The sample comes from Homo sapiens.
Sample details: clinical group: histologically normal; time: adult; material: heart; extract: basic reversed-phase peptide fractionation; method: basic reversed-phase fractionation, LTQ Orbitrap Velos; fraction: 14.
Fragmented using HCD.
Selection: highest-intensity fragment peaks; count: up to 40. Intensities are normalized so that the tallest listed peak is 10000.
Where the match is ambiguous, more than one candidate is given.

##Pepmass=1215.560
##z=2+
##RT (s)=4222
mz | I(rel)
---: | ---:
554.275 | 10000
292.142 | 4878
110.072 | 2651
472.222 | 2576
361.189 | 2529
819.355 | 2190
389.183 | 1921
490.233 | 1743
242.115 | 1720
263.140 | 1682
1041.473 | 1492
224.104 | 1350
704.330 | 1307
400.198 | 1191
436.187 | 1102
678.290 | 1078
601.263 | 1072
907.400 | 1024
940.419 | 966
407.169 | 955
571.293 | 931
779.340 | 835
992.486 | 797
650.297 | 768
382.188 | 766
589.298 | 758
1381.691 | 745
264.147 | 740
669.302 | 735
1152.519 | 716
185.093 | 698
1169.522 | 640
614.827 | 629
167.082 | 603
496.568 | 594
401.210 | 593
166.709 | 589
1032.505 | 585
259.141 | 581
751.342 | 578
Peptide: ETPSGFTVDDVIQTGVDN(+0.98)PGHPF
Probability: 90%
Close rivals: -
Molecular formula: C107H156N26O39; Theoretical neutral mass: 2429.1023 Da; Matched intensity: 62%; Backbone bonds with an ion: 8 of 22; Protein's organism: Homo sapiens; Residues the ladder does not order: E1-D10, V11-I12, G15-D17, P19-G20, P22-F23
Peak assignments: y5+ = 554.275; internal PGH = 292.142; imm. H = 110.072; internal PSGF = 389.183; internal PSGFT = 490.233; internal PSG = 242.115; y2+ = 263.140; y10+ = 1041.473; internal PSG-H2O = 224.104; y3+ = 400.198; b6-H2O+ = 601.263; y9+ = 940.419; internal N(+0.98)PGH = 407.169; y3-H2O+ = 382.188; internal PSGFTV = 589.298; y13+ = 1381.691; y6+ = 669.302; y11+ = 1169.522